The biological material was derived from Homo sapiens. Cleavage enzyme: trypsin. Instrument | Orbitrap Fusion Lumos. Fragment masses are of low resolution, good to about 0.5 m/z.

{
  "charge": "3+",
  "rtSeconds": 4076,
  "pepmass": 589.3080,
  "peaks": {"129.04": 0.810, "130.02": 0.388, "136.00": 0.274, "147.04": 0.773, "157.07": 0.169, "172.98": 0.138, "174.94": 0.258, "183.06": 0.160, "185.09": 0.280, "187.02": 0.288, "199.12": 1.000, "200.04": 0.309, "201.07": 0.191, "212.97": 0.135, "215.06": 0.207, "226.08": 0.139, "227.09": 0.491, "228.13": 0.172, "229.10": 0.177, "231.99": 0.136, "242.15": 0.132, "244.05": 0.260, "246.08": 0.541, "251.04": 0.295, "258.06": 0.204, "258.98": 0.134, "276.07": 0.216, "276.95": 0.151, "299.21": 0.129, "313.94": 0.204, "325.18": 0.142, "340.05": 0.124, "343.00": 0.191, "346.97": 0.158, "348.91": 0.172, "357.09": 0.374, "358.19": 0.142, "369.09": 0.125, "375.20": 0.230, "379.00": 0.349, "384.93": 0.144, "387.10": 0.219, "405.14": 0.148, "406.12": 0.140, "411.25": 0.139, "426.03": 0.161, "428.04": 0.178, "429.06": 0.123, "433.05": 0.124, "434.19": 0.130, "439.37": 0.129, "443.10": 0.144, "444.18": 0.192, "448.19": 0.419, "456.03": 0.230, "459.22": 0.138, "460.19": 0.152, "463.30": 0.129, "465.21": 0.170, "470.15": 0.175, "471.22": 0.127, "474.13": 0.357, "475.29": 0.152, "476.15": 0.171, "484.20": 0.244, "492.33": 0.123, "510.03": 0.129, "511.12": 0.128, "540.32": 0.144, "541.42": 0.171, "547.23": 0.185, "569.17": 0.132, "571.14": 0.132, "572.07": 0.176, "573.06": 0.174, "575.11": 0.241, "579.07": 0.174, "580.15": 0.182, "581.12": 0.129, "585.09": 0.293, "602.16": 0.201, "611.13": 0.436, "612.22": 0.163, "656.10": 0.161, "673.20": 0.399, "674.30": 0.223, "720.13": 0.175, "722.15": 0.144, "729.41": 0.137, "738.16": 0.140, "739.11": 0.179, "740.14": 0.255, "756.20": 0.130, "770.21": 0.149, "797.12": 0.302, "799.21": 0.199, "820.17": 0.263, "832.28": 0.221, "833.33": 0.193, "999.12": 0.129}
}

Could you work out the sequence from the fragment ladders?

With a charge of 3+, the precursor at m/z 589.3080 amounts to 1764.902 Da as a neutral molecule.

y ions: C-terminus first, starting mass water plus a proton (19.018):
y1 147.04: +128.02 = K/Q
y2 246.08: +99.04 = V
y3 375.20: +129.12 = E
y4 474.13: +98.93 = V
y5 602.16: +128.03 = K/Q
y6 673.20: +71.04 = A
Subtract the last y ion from the whole peptide (MH+): 1092.71 = a gap, left open

b ladder, read from the N-terminal end, beginning with a proton (1.007):
b2 227.09: +226.08 = maybe E + P, or L/I + L/I; order not shown
b4 470.15: +243.06 = maybe D + K/Q, or E + N, or G + W, or R + S; order not shown
b5 569.17: +99.02 = V

Between the cleavages of b 569.17 and y 673.20, by the precursor mass: 524.55 = a gap, left open

So far the sequence reads [226.08][243.06]V[524.55]A(K/Q)VEV(K/Q), with masses in place of the unread parts.

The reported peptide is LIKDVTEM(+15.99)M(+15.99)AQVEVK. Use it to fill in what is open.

Gap 226.08 -> LI (226.168)
Gap 243.06 -> KD (243.122)
Gap 524.55 -> TEM(+15.99)M(+15.99) (524.161)
Peptide mass: 1764.900 Da (calculated).

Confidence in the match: 0.99
Fragment matches: 129.04 = y1-H2O, 147.04 = y1, 199.12 = a2, 227.09 = b2, 246.08 = y2, 357.09 = y3-H2O, 375.20 = y3, 470.15 = b4, 474.13 = y4, 475.29 = y4+i, 484.20 = y8(2+), 547.23 = b9(2+), 569.17 = b5, 602.16 = y5, 673.20 = y6, 674.30 = y6+i, 770.21 = y13(2+)